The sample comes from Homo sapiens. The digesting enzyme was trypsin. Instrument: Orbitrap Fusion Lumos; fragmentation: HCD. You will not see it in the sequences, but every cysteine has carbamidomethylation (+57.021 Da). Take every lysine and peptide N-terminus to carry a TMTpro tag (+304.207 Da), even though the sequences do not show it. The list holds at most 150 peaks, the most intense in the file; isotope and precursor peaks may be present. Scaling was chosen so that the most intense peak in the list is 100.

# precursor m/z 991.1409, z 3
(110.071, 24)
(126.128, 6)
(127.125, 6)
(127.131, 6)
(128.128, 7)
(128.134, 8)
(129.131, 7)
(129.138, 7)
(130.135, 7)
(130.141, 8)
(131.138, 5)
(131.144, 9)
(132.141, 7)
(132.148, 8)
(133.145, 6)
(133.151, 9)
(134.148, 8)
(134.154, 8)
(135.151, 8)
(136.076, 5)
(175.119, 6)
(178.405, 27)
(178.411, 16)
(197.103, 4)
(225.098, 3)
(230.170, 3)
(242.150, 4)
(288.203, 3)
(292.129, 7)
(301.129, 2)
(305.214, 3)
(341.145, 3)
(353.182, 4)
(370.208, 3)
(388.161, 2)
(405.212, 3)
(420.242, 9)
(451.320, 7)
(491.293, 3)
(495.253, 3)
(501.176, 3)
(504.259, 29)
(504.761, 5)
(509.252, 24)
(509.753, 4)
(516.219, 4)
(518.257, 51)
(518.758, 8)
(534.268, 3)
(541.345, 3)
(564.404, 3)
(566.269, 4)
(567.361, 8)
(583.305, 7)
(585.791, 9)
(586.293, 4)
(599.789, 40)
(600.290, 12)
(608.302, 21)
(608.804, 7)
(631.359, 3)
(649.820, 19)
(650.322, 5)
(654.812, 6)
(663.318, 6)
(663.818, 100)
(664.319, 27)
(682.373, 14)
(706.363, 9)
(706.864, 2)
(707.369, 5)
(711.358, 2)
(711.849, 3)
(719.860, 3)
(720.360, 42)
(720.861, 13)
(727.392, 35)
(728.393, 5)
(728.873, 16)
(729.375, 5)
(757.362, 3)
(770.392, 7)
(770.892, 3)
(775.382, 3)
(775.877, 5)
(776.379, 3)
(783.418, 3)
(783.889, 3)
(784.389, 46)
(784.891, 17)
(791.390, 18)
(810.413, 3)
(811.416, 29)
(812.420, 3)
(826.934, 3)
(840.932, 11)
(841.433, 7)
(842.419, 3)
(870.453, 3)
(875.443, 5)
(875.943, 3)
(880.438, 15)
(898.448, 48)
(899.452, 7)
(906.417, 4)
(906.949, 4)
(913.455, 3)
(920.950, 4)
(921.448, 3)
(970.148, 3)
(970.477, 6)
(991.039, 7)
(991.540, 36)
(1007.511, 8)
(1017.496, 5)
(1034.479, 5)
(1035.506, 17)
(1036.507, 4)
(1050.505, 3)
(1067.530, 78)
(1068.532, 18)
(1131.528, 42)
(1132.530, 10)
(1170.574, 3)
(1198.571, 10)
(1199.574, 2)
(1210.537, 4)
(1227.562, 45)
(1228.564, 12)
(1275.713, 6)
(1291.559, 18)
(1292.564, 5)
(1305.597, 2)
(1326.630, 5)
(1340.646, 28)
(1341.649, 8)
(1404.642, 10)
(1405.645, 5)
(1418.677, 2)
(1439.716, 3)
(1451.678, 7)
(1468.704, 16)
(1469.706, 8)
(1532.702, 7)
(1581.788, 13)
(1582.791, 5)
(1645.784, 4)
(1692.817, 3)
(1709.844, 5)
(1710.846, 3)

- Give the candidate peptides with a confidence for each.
  1. DYVESHYQLQLCPGADCPM(ox)VIR (0.99)

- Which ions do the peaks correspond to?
  110.07 H immonium, 126.13 tag reporter, 127.13 tag reporter, 127.13 tag reporter, 128.13 tag reporter, 128.13 tag reporter, 129.13 tag reporter, 129.14 tag reporter, 130.14 tag reporter, 130.14 tag reporter, 131.14 tag reporter, 131.14 tag reporter, 132.14 tag reporter, 132.15 tag reporter, 133.15 tag reporter, 133.15 tag reporter, 134.15 tag reporter, 134.15 tag reporter, 135.15 tag reporter, 136.08 Y immonium, 175.12 y_1, 197.10 internal SH-28, 225.10 internal SH, 242.15 internal QL, 288.20 y_2, 292.13 internal YQ, 301.13 internal HY, 305.21 tag ion, 341.15 internal PGAD, 370.21 internal QLQ, 388.16 internal SHY, 405.21 internal YQL, 420.24 b_1, 501.18 internal PGADC, 509.25 b_6-18^2, 509.75 b_6-18^2+i, 516.22 internal SHYQ, 518.26 b_6^2, 518.76 b_6^2+i, 534.27 y_10-64^2, 566.27 y_10^2, 567.36 y_5-64, 583.31 b_2, 599.79 b_7^2, 600.29 b_7^2+i, 631.36 y_5, 654.81 b_8-18^2, 663.82 b_8^2, 664.32 b_8^2+i, 682.37 b_3, 711.36 b_9-18^2, 711.85 b_9-17^2, 720.36 b_9^2, 720.86 b_9^2+i, 727.39 y_6-64, 728.39 y_6-64+i, 775.38 b_10-18^2, 775.88 b_10-17^2, 776.38 b_10-17^2+i, 783.42 a_4, 784.39 b_10^2, 784.89 b_10^2+i, 791.39 y_6, 811.42 b_4, 812.42 b_4+i, 840.93 b_11^2, 841.43 b_11^2+i, 842.42 y_7-64, 870.45 a_5, 880.44 b_5-18, 898.45 b_5, 899.45 b_5+i, 906.42 y_7, 913.46 y_8-64, 920.95 b_12^2, 921.45 b_12^2+i, 970.48 y_9-64, 1007.51 a_6, 1017.50 b_6-18, 1034.48 y_9, 1035.51 b_6, 1036.51 b_6+i, 1067.53 y_10-64, 1068.53 y_10-64+i, 1131.53 y_10, 1132.53 y_10+i, 1170.57 a_7, 1198.57 b_7, 1199.57 b_7+i, 1227.56 y_11-64, 1228.56 y_11-64+i, 1291.56 y_11, 1292.56 y_11+i, 1326.63 b_8, 1340.65 y_12-64, 1341.65 y_12-64+i, 1404.64 y_12, 1405.65 y_12+i, 1439.72 b_9, 1468.70 y_13-64, 1469.71 y_13-64+i, 1532.70 y_13, 1581.79 y_14-64, 1582.79 y_14-64+i, 1645.78 y_14, 1709.84 y_15-64, 1710.85 y_15-64+i
Likely co-fragmented peptide: WSEPNEEELIK [z=2] - 451.32 y_1, 564.40 y_2, 707.37 b_3, 1275.71 y_8, 1305.60 b_8, 1418.68 b_9